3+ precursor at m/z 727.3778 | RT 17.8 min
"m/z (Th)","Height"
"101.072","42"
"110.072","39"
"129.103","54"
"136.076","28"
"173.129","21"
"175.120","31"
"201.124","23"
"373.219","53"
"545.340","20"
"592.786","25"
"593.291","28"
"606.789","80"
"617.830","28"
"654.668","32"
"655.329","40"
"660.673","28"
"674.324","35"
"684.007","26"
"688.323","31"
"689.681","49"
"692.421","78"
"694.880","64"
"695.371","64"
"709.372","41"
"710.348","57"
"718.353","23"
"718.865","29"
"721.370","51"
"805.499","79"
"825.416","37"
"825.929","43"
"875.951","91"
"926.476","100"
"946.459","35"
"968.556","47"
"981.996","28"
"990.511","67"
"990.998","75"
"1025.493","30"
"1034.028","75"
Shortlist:
1) LSQTTSGRDEHYIFLKER [very high, 99%]
Modifications: none | Theoretical neutral mass: 2179.1022 Da | Mass error: +4.3 ppm | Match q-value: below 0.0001 | Protein: Uncharacterized protein YPO0396 (SAMN02745219_02383, A0A1M6INZ1) | Position in protein: 674-691 | Measured neutral mass: 2179.112 Da
Fragment matches:
175.120,y1+
545.340,y4+
692.421,y5+
805.499,y6+
968.556,y7+
617.830,y9++
825.416,y13++
875.951,y14++
926.476,y15++
990.511,y16++
660.673,y16+++
1034.028,y17++
689.681,y17+++
201.124,b2+
946.459,b9+
606.789,b11++
688.323,b12++
981.996,y16-NH3++
1025.493,y17-NH3++
173.129,a2+
721.370,prec-H2O+++
101.072,imm. Q
110.072,imm. H
136.076,imm. Y

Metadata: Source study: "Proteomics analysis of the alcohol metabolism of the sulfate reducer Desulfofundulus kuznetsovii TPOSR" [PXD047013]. Species: Desulfofundulus sp. TPOSR. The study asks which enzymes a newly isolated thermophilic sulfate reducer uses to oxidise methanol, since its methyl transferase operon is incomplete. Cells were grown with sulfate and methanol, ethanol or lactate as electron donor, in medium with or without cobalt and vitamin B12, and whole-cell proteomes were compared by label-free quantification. Digestion enzyme: trypsin. The fragmentation method was HCD, and the measurements were made on Orbitrap Exploris 480.